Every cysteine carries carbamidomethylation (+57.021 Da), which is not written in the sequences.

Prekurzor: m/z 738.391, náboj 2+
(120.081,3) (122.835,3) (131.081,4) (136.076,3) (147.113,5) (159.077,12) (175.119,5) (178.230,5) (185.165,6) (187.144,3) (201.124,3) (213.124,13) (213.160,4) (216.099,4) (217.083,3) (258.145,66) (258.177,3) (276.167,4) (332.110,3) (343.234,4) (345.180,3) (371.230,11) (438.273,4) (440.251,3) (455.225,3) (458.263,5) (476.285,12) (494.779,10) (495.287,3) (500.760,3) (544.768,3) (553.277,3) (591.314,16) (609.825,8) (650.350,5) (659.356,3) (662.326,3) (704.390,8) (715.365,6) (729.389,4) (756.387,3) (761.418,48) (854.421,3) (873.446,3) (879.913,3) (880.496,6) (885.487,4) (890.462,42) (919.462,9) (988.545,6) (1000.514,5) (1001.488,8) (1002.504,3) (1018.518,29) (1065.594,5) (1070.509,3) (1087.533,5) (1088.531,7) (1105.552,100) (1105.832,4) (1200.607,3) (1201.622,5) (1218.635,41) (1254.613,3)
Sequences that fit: {"SAVLSQEGIDSLTR": "near certain"}
Chemical formula: C61H106N18O24 | Calculated monoisotopic mass: 1474.7627 Da | Intensity explained: 80% | Measured neutral mass: 1474.767 Da
Ions assigned:
(120.081,3) [?] (122.835,3) [?] (131.081,4) [a2] (136.076,3) [?] (147.113,5) [?] (159.077,12) [b2] (175.119,5) [y1] (178.230,5) [?] (185.165,6) [internal VL-CO] (187.144,3) [?] (201.124,3) [internal LS] (213.124,13) [?] (213.160,4) [internal VL] (216.099,4) [internal SQ] (217.083,3) [?] (258.145,66) [b3] (258.177,3) [?] (276.167,4) [y2] (332.110,3) [?] (343.234,4) [a4] (345.180,3) [?] (371.230,11) [b4] (438.273,4) [?] (440.251,3) [b5-H2O] (455.225,3) [?] (458.263,5) [b5] (476.285,12) [y4] (494.779,10) [?] (495.287,3) [?] (500.760,3) [y9-H2O^2+] (544.768,3) [y10-NH3^2+] (553.277,3) [y10^2+] (591.314,16) [y5] (609.825,8) [y11^2+] (650.350,5) [y12-H2O^2+] (659.356,3) [y12^2+] (662.326,3) [?] (704.390,8) [y6] (715.365,6) [b7] (729.389,4) [prec-H2O^2+] (756.387,3) [?] (761.418,48) [y7] (854.421,3) [?] (873.446,3) [?] (879.913,3) [?] (880.496,6) [?] (885.487,4) [?] (890.462,42) [y8] (919.462,9) [?] (988.545,6) [?] (1000.514,5) [?] (1001.488,8) [y9-NH3] (1002.504,3) [?] (1018.518,29) [y9] (1065.594,5) [?] (1070.509,3) [b11-NH3] (1087.533,5) [b11] (1088.531,7) [y10-NH3] (1105.552,100) [y10] (1105.832,4) [?] (1200.607,3) [b12] (1201.622,5) [y11-NH3] (1218.635,41) [y11] (1254.613,3) [?]

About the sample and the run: The proteins underwent trypsin digestion. Data were collected with HCD fragmentation on Orbitrap Fusion Lumos.